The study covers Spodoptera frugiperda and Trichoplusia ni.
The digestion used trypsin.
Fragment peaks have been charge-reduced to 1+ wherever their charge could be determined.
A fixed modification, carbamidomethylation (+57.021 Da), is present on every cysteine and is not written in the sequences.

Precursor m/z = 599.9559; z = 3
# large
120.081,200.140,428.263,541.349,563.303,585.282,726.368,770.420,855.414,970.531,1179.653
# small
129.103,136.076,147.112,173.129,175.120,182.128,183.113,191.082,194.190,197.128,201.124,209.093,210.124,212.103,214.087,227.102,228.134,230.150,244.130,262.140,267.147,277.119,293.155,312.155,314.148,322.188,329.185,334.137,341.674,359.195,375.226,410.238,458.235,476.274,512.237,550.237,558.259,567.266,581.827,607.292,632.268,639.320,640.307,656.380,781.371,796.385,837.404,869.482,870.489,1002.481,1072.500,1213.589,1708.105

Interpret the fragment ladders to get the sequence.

The precursor ion at m/z 599.9559 carries charge 3+, so its neutral mass is 1796.846 Da.

We read the y series from the C-terminus, starting from water plus a proton (19.018):
y1 147.112: +128.094 = K
y2 262.140: +115.028 = D
y3 375.226: +113.086 = L/I
y4 476.274: +101.048 = T
y5 563.303: +87.029 = S
y6 726.368: +163.065 = Y
y7 855.414: +129.046 = E
y8 1002.481: +147.067 = F
y10 1213.589: +211.108 = a gap consistent with N + P
How far from the last y ion to MH+? 584.26 = a gap of unknown composition

b ladder, starting at 1.007 for a proton, read from the N-terminus:
b2 230.150: +229.143 = a gap consistent with K + T
b3 359.195: +129.045 = E
b5 585.282: +226.087 = a gap consistent with E + P
b7 796.385: +211.103 = a gap consistent with N + P
b9 1072.500: +276.115 = a gap consistent with E + F

Together the steps give [229.143 Da]E[226.087 Da][211.103 Da]FEYSTLDK, with each open stretch written as its mass. Mass does not tell L from I, so L stands for either.

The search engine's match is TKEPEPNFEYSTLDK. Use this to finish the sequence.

229.143: TK, 229.143 by calculation
226.087: PE, 226.095 by calculation
211.103: PN, 211.096 by calculation
The whole peptide comes to 1796.847 Da, against 1796.846 measured.

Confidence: 0.99
Peak labels: 120.081 (imm. F) | 129.103 (y1-H2O) | 136.076 (imm. Y) | 147.112 (y1) | 230.150 (b2) | 244.130 (y2-H2O) | 262.140 (y2) | 341.674 (b6++) | 359.195 (b3) | 375.226 (y3) | 476.274 (y4) | 563.303 (y5) | 585.282 (b5) | 607.292 (y10++) | 726.368 (y6) | 796.385 (b7) | 837.404 (y7-H2O) | 855.414 (y7) | 1002.481 (y8) | 1072.500 (b9) | 1213.589 (y10)